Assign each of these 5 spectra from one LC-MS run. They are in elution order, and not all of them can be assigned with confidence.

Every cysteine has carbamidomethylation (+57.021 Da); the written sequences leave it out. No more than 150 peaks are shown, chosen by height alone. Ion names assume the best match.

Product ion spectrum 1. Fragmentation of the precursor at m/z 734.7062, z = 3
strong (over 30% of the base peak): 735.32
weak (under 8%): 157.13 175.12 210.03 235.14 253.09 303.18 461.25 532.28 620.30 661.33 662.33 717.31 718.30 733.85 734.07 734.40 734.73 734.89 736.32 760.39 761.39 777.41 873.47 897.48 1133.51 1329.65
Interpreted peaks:
| m/z | ion |
|---|---|
| 157.13 | a2 |
| 175.12 | y1 |
| 303.18 | y3 |
| 461.25 | y5 |
| 532.28 | y6 |
| 661.33 | y7 |
| 662.33 | y7 iso1 |
| 760.39 | y8 |
| 873.47 | y9 |
| 1133.51 | b11 |
Peptide matches:
1. AIMEAADKTDSPVIVQ[Deamidated]ASAGAR | fairly high, 90%
Modified residues: deamidation on Q16
Theoretical neutral mass: 2201.0998 Da
Explained intensity: 11%
Bond coverage: 8 of 21
Order not fixed by the main ion series: A1-S11, P12-V13, S18-A19, G20-A21

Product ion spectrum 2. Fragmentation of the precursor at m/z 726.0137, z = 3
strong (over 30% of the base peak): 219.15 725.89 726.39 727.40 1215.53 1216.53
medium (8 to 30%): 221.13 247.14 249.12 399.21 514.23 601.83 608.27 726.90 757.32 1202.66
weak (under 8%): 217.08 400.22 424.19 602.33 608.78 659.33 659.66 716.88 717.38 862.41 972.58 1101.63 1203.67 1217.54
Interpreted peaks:
| m/z | ion |
|---|---|
| 217.08 | int SE |
| 219.15 | a2 |
| 247.14 | b2 |
| 399.21 | y3 |
| 400.22 | int TGLQ |
| 514.23 | y4 |
| 608.27 | y10^2 |
| 608.78 | y10^2 iso1 |
| 757.32 | y6 |
| 1215.53 | y10 |
| 1216.53 | y10 iso1 |
| 1217.54 | y10 iso2 |
Peptide matches:
1. VFSEVTGLQPDFVQDN[Deamidated]HSR | fairly high, 90%
Modified residues: deamidation on N16
Theoretical neutral mass: 2175.0233 Da
Explained intensity: 37%
Bond coverage: 5 of 18
Order not fixed by the main ion series: V1-F2, S3-Q9, P10-V13, Q14-D15, H17-R19

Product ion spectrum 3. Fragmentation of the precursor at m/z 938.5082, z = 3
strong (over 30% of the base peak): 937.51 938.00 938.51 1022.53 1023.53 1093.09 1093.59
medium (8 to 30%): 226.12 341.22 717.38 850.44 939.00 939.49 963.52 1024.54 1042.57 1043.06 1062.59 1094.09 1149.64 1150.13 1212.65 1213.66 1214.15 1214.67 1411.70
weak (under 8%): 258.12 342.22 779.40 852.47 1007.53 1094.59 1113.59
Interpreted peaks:
| m/z | ion |
|---|---|
| 226.12 | int PQ |
| 258.12 | b2 |
| 341.22 | int QLV |
| 342.22 | int QLV iso1 |
| 779.40 | y6 |
| 850.44 | y7 |
| 963.52 | y8 |
| 1042.57 | y18^2 |
| 1043.06 | y18^2 iso1 |
| 1062.59 | y9 |
| 1093.09 | y19^2 |
| 1093.59 | y19^2 iso1 |
| 1094.09 | y19^2 iso2 |
| 1094.59 | y19^2 iso3 |
| 1213.66 | y21^2 |
| 1214.15 | y21^2 iso1 |
| 1411.70 | b12 |
Peptide matches:
1. AWQQLTAAQRQEPQLVLAYAEQLR with an M+2 precursor | fairly high, 90%
Modified residues: none
Theoretical neutral mass: 2810.4828 Da
Explained intensity: 38%
Bond coverage: 9 of 23
Order not fixed by the main ion series: A1-W2, Q4-L5, A7-E12, P13-L15, Y19-R24

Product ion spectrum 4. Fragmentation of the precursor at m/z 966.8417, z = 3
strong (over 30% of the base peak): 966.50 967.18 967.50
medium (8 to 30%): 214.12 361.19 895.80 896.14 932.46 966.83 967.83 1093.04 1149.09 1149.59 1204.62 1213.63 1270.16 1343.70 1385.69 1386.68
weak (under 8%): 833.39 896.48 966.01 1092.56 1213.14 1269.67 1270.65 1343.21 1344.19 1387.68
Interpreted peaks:
| m/z | ion |
|---|---|
| 214.12 | b2 |
| 361.19 | b3 |
| 833.39 | y7 |
| 895.80 | y24^3 |
| 896.14 | y24^3 iso1 |
| 896.48 | y24^3 iso2 |
| 932.46 | y8 |
| 1092.56 | y20^2 |
| 1149.09 | y21^2 |
| 1149.59 | y21^2 iso1 |
| 1204.62 | y22-NH3^2 |
| 1213.14 | y22^2 |
| 1269.67 | y23^2 |
| 1270.65 | y11-H2O |
| 1343.21 | y24^2 |
| 1385.69 | y12 |
Peptide matches:
1. NVFLQLN[Deamidated]ADKIAGKPENIVENMINGR | medium, 75%

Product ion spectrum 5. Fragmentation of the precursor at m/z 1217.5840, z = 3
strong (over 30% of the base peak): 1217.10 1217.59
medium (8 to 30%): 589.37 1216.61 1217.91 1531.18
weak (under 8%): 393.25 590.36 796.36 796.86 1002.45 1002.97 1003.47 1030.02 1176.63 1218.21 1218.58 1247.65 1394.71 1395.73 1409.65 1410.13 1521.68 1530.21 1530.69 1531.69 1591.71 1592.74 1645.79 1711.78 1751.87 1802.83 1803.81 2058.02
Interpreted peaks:
| m/z | ion |
|---|---|
| 393.25 | y3 |
| 589.37 | y5 |
| 796.36 | b13^2 |
| 796.86 | b13^2 iso1 |
| 1002.45 | b17^2 |
| 1176.63 | y10 |
| 1247.65 | y11 |
| 1394.71 | y12 |
| 1395.73 | y12 iso1 |
| 1521.68 | b26-NH3^2 |
| 1530.21 | b26^2 |
| 1591.71 | b13 |
| 1645.79 | y28^2 |
Peptide matches:
1. LIMDMLDEACRKDPSLDSYFAESELEPVFVK with an M+3 precursor | fairly high, 90%
Modified residues: only the fixed ones
Theoretical neutral mass: 3646.7245 Da
Explained intensity: 12%
Bond coverage: 8 of 30
Order not fixed by the main ion series: L1-M3, D4-D13, P14-D17, S18-Y19, E22-E26, P27-V28, F29-K31

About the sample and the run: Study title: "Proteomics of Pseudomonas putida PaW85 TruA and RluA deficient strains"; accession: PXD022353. Sample from Pseudomonas putida KT2440. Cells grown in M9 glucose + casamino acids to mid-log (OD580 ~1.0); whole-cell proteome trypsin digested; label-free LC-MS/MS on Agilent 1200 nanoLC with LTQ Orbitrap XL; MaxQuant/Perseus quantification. Protein digestion was performed with trypsin. Instrument = LTQ Orbitrap XL.